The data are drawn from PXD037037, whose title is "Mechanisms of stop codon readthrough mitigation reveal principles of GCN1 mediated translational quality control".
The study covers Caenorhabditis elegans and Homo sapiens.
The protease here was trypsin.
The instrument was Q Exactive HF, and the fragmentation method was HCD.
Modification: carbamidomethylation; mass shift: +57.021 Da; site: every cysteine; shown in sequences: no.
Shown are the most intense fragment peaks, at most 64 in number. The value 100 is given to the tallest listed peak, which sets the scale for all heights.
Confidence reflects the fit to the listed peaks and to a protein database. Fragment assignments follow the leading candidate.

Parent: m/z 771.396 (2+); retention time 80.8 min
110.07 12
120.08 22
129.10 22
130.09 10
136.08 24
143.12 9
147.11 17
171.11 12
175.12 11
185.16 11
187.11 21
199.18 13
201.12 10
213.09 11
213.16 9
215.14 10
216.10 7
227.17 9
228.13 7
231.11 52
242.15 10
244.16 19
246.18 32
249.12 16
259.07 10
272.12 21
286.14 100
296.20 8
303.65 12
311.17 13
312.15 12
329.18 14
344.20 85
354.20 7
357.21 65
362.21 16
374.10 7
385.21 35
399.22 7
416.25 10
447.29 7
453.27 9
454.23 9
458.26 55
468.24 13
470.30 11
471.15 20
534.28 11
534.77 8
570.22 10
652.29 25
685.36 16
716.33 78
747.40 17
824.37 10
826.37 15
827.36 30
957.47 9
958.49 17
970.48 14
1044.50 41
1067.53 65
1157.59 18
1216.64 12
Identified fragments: nothing assigned
Best candidate: unknown
Neutral mass: 1540.777 Da